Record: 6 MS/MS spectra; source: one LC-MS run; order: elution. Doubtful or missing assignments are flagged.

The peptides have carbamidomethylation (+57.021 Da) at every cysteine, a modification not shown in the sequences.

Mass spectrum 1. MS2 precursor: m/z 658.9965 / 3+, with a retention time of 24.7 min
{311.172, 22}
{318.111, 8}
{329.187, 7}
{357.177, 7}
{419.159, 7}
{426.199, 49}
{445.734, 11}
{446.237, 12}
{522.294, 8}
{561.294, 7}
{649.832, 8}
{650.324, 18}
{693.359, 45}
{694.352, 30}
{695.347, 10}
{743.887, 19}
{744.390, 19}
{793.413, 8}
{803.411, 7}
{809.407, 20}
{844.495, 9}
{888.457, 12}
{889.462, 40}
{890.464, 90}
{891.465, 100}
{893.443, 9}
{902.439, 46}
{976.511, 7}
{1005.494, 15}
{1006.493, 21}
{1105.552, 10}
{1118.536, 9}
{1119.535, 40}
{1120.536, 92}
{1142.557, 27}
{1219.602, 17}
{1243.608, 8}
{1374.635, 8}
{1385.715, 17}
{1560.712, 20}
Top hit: GLGEMTPDELKETTLDPK as its M+1 isotope, 0.90
Fragment annotation: 357.177 b4, 693.359 y12++, 743.887 y13++, 744.390 y13++ isotope, 803.411 y7, 809.407 y14++, 902.439 y16++, 1385.715 y12

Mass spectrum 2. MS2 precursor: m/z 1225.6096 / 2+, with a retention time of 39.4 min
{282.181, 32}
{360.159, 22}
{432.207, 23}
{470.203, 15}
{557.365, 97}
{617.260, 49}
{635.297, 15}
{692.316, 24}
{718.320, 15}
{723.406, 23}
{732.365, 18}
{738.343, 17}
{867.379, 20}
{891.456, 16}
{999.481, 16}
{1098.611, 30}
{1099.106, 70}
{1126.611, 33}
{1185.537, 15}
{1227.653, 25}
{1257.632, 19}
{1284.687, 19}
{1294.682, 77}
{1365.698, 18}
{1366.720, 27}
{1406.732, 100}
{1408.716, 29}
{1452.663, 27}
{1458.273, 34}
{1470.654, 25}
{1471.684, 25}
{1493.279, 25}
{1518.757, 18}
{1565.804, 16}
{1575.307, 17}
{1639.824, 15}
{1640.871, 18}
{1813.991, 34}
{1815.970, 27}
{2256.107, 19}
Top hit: no peptide assigned

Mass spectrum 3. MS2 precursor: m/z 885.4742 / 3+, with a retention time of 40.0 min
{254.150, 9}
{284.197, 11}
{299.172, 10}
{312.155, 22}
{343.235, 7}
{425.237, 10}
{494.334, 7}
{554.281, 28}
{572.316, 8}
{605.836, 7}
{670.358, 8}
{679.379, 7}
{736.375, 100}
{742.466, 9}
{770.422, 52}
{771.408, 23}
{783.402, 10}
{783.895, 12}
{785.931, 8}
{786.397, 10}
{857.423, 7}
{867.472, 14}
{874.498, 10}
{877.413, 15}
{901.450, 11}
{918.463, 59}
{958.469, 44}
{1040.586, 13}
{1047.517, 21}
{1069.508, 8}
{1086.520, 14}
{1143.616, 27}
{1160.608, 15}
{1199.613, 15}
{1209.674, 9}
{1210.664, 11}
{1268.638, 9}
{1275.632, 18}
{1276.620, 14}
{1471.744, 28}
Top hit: VAIVGAAMTAPVGAFVLQGMPSAGDPVK, 0.90
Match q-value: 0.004; Taxon: Myxococcus xanthus
Fragment annotation: 284.197 b3, 343.235 y3, 867.472 b10-H2O, 901.450 y9, 958.469 y10, 1069.508 y11-NH3, 1086.520 y11, 1199.613 y12, 1209.674 b14

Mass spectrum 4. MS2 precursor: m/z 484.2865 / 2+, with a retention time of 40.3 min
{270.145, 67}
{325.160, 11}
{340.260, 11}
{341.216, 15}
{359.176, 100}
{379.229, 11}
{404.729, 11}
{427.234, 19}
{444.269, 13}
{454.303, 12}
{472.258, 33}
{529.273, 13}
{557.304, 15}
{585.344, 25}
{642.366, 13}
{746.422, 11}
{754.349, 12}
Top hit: no peptide assigned

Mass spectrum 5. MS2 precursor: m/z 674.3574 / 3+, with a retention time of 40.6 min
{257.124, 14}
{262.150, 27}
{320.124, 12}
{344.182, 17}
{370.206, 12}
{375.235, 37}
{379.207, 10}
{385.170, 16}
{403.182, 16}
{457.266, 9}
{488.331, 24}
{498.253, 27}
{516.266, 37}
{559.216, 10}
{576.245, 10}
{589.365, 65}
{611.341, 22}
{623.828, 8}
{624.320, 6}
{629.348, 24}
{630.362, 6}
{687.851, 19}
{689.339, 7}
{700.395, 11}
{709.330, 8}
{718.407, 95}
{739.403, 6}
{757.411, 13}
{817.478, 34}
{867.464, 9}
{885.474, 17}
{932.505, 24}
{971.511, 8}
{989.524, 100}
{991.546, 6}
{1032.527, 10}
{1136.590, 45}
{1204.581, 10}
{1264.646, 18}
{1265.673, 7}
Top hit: TATELIQQFGDVETLLSR, 0.99
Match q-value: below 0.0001; Taxon: Myxococcus xanthus
Fragment annotation: 257.124 internal QQ, 262.150 y2, 320.124 internal FGD, 344.182 internal TEL, 370.206 internal IQQ, 375.235 y3, 385.170 b4-H2O, 403.182 b4, 457.266 internal TELI, 498.253 b5-H2O, 516.266 b5, 589.365 y5, 611.341 b6-H2O, 623.828 y11-H2O++, 624.320 y11-NH3++, 629.348 b6, 687.851 y12-H2O++, 700.395 y6-H2O, 718.407 y6, 739.403 b7-H2O, 757.411 b7, 817.478 y7, 867.464 b8-H2O, 885.474 b8, 932.505 y8, 971.511 y9-H2O, 989.524 y9, 1032.527 b9, 1136.590 y10, 1204.581 b11, 1264.646 y11

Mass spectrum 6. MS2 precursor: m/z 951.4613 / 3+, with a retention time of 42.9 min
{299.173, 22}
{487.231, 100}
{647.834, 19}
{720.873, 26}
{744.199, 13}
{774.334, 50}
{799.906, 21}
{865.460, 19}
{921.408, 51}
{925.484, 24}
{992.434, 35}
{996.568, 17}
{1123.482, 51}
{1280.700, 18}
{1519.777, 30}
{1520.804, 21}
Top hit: QTLGAPVSLEEVSFSALMAFPEDEER, 0.60
Fragment annotation: 774.334 y6, 921.408 y7, 992.434 y8, 1123.482 y9

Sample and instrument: Source organism: Myxococcus xanthus DK 1622. Conditions of this sample: strain: DK1622 background; material: cells. The sample was digested using trypsin. Fragmentation was carried out by HCD, with Orbitrap Exploris 480 as the instrument.